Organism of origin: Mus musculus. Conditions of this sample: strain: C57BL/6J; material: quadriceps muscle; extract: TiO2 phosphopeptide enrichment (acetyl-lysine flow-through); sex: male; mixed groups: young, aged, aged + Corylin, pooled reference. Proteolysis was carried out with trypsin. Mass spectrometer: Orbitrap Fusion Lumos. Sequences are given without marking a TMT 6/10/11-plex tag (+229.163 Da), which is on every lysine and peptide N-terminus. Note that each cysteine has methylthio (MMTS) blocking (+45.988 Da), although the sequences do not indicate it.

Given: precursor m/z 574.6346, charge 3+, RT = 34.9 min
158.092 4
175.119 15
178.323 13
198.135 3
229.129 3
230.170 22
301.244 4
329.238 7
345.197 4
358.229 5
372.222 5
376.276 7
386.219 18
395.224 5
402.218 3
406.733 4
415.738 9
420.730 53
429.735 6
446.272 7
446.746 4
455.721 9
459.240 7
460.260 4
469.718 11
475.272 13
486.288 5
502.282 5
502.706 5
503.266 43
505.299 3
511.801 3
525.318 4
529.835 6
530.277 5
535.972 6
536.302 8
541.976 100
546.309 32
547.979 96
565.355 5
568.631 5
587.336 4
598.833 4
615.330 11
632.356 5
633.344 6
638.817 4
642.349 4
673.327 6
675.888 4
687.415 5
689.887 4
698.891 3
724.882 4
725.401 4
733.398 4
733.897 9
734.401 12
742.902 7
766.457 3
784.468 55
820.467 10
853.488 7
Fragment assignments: y1 = 175.119; y4 = 446.272; y6 = 687.415; y7 = 784.468; b1 = 358.229; b2 = 486.288; b3 = 615.330; b4++ = 386.219; b5++ = 469.718; b8++ = 638.817; y1-NH3 = 158.092; y2-NH3 = 229.129; y7-H2O = 766.457; y8-H3PO4 = 853.488; y9-H3PO4++ = 505.299; b5-H3PO4++ = 420.730; b9-H3PO4++ = 633.344; b9-H2O++ = 673.327; b10-H3PO4++ = 689.887; b11-H3PO4++ = 725.401; a3 = 587.336; precursor-H3PO4+++ = 541.976; precursor-H2O+++ = 568.631; whole tag = 230.170
Matches: {"QQERS[Phospho]PLQSLAR": "99%"}
Elemental formula: C66[13C]4H122N22[15N]O25P
Calculated mass: 1720.8824 Da
Explained intensity: 48%
Cleavages seen: 8 of 11
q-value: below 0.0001
From protein: Tensin-1 (Tns1, E9Q0S6)
Location: 832-843
Protein's organism: Mus musculus
Observed mass: 1720.882 Da